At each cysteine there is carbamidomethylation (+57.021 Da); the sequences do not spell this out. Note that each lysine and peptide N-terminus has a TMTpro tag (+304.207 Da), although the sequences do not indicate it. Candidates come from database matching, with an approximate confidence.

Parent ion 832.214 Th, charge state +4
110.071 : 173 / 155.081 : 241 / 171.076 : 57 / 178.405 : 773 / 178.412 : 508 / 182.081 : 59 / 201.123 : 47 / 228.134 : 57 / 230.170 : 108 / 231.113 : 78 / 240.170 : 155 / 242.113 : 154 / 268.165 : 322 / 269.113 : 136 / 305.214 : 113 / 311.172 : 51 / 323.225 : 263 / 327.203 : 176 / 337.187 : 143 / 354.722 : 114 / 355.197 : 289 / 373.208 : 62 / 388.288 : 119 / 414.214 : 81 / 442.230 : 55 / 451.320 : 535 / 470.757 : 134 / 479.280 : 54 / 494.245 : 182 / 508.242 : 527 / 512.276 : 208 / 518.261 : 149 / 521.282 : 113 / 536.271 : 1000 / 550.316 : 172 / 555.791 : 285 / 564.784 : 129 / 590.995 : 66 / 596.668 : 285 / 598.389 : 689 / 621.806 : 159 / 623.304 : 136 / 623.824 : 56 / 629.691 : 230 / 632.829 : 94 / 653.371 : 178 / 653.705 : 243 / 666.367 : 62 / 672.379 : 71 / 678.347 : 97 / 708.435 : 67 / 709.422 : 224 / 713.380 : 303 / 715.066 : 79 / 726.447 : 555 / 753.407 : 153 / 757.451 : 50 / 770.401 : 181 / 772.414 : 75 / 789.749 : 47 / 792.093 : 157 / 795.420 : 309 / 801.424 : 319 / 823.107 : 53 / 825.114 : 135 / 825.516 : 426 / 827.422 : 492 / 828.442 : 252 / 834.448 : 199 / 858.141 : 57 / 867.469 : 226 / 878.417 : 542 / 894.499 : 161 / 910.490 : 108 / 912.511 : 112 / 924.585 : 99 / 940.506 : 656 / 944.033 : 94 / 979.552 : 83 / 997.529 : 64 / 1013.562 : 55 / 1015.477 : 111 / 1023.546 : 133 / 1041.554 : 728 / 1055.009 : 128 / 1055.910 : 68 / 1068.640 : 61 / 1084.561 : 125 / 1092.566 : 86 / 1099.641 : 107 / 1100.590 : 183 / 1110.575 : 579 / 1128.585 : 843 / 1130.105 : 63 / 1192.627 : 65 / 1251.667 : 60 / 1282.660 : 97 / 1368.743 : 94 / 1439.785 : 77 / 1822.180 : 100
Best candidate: TENNDHINLKVAGQDGSVVQFK
Match confidence: secure
Not ruled out: none found
Elemental formula: C127[13C]21H240N34[15N]6O45
Theoretical neutral mass: 3324.8248 Da
Bond coverage: 17 of 21
Protein: Small ubiquitin-related modifier 2 (SUMO2, P61956)
Location: 12-33
Protein's organism: Homo sapiens
Measured neutral mass: 3324.827 Da
Ions assigned: y2 (598.389), y3 (726.447), b5 (878.417), y1 (451.320), b6++ (508.242), y4 (825.516), b17+++ (801.424), b10+++ (596.668), b12+++ isotope (653.705), b11+++ (629.691), b19+++ (867.469), y3-NH3 (709.422), b18+++ (834.448), b12+++ (653.371), int VVQ (327.203), imm. H (110.071), b10++ (894.499), b8++ (621.806), b15+++ (753.407), b7++ (564.784), cleaved tag (305.214), b6 (1015.477), y15++ (1099.641), y5 (924.585), b9++ (678.347), b11++ (944.033), y10 (1368.743), b12++ (979.552), b14+++ (715.066), y11 (1439.785), b16+++ (772.414), b13+++ (672.379), y3-H2O (708.435), b17-H2O++ (1192.627), y7 (1068.640), int VAG (228.134)

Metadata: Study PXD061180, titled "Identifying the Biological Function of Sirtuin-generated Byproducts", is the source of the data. The sample was obtained from Homo sapiens. Sample details: strain: HCT116; material: cell lysate; extract: soluble fraction after 48-58 °C heat gradient; multiplexed treatments: water control, O-acetyl-ADP-ribose, ADP-ribose, nicotinamide, NAD, AMP (1 mM each). Digested with trypsin. Mass spectrometer Orbitrap Fusion Lumos, fragmentation HCD.